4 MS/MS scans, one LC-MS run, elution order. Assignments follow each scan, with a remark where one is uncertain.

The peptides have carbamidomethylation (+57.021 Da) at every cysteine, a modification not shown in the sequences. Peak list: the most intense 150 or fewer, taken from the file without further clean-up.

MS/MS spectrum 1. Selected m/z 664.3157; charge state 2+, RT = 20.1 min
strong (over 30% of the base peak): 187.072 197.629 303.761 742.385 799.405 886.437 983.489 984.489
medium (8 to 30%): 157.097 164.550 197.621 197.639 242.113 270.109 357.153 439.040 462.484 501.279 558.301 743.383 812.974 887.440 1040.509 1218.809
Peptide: GETGPSGP[+15.9949]AGPTGAR, likely
Fragment annotation:
  742.385 y8
  799.405 y9
  983.489 y11
  886.437 y10
  187.072 b2
  984.489 y11 13C
  558.301 y6
  501.279 y5
  1040.509 y12
  887.440 y10 13C
  743.383 y8 13C
  242.113 int GPS
  270.109 b3-H2O

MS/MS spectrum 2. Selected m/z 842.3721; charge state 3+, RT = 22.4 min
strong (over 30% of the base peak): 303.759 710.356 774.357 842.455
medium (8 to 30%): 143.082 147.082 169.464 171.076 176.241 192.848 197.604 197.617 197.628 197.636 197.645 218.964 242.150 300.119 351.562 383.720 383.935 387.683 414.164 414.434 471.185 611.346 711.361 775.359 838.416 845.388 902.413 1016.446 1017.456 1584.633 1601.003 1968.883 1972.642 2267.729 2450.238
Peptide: GDAGP[+15.9949]AGPKGEP[+15.9949]GSP[+15.9949]GENGAP[+15.9949]GQM[+15.9949]GPR, long shot; alternatively GDAGPAGP[+15.9949]KGEP[+15.9949]GSP[+15.9949]GENGAP[+15.9949]GQM[+15.9949]GPR, long shot; alternatively GDAGP[+15.9949]AGPKGEP[+15.9949]GSP[+15.9949]GENGAP[+15.9949]GQMGP[+15.9949]R, long shot
The peaks do not settle the modification site.
Fragment annotation (best match):
  774.357 y7
  710.356 y7-CH4SO
  902.413 y9
  711.361 y7-CH4SO 13C
  775.359 y7 13C
  471.185 int P[+15.9949]GENG
  414.164 b5
  387.683 y7²⁺
  300.119 int GEP[+15.9949]
  838.416 y9-CH4SO
  1016.446 y10
  845.388 y8
  1017.456 y10 13C

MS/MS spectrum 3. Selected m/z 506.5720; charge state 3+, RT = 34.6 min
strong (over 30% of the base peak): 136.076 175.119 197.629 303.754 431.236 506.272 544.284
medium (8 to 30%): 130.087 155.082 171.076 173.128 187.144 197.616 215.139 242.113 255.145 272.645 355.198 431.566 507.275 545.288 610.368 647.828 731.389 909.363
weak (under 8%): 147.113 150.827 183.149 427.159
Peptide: GDGGP[+15.9949]P[+15.9949]GVTGFP[+15.9949]GAAGR, long shot
Fragment annotation:
  544.284 y6
  175.119 y1
  431.236 y5
  272.645 y6²⁺
  545.288 y6 13C
  242.113 int P[+15.9949]GA

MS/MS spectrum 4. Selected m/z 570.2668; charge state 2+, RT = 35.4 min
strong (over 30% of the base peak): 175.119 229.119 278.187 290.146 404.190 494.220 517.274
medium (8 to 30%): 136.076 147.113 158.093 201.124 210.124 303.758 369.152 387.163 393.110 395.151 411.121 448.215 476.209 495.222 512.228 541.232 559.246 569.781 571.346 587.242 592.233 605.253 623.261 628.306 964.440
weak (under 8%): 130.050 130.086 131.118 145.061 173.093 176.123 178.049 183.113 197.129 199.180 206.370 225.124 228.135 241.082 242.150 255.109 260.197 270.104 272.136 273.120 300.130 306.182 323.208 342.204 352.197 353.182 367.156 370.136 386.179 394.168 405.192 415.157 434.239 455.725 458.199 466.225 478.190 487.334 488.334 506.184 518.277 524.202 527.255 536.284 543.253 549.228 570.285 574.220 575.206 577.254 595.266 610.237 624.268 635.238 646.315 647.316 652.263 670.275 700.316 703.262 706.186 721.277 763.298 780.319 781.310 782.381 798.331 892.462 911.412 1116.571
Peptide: VELQELNDR, carrying an aluminium ion in place of three protons (+23.958 Da) at an undetermined site, very likely
Fragment annotation:
  175.119 y1
  404.190 y3
  517.274 y4
  229.119 b2
  290.146 y2
  387.163 y3-NH3
  201.124 a2
  395.151 int LQE[+23.9581]
  623.261 b5
  158.093 y1-NH3
  605.253 b5-H2O
  670.275 y5
  781.310 y6-NH3
  273.120 y2-NH3
  652.263 y5-H2O
  798.331 y6
  242.150 int LQ
  780.319 y6-H2O
  228.135 int LN
  386.179 y3-H2O
  518.277 y4 13C
  624.268 b5 13C
  272.136 y2-H2O
  595.266 a5
  176.123 y1 13C
  911.412 y7
  342.204 b3
  405.192 y3 13C

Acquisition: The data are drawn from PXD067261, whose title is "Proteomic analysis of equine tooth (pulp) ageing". This one is from Equus caballus. Label-free proteomics of horse cheek tooth dental pulp to characterise protein changes with ageing and dental disease. Teeth came from mature adult, old healthy and diseased (apical infection) horses, with old healthy teeth as age-matched controls for disease. Experimental condition: material: dental pulp of cheek tooth; extract: guanidine hydrochloride extract. The digesting enzyme was trypsin. Recorded on Q Exactive HF.